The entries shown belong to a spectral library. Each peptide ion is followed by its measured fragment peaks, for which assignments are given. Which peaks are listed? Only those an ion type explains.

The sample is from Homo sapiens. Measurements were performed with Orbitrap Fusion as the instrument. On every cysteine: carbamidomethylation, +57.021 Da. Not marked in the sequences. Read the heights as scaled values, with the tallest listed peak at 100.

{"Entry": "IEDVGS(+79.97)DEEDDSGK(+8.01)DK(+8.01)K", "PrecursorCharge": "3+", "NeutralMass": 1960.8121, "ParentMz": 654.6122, "mass_to_charge": [1407.62, 1166.56, 1037.51, 1019.49, 915.87, 908.47, 876.39, 875.89, 860.35, 811.37, 793.44, 753.85, 704.32, 679.43, 678.42, 675.81, 641.29, 591.39, 583.78, 574.78, 398.25, 358.16, 283.22, 272.13, 265.21, 245.08, 243.13, 227.07, 215.14, 215.10, 187.11, 147.11, 130.09, 129.10], "rel": [13, 10, 12, 5, 6, 13, 27, 18, 8, 57, 16, 32, 89, 5, 23, 11, 8, 5, 8, 6, 11, 46, 46, 5, 3, 15, 49, 6, 100, 9, 31, 14, 12, 16], "assignment": ["y(13)-H3PO4", "y(10)", "y(9)", "y(9)-H2O", "y(16)-H2O^2", "y(8)", "y(16)-H3PO4^2 M+1", "y(16)-H3PO4^2", "y(15)^2", "y(15)-H3PO4^2", "y(7)", "y(14)-H3PO4^2", "y(13)-H3PO4^2", "y(6) M+1", "y(6)", "y(12)-H3PO4^2", "y(11)^2", "y(5)", "y(10)^2", "y(10)-H2O^2", "y(3)", "b(3)", "y(2)", "int(DVG)", "y(2)-H2O", "int(ED)", "b(2)", "int(ED-H2O)", "a(2)", "int(DV)", "int(DV-CO)", "y(1)", "y(1)-NH3", "y(1)-H2O"]}
Confidence: secure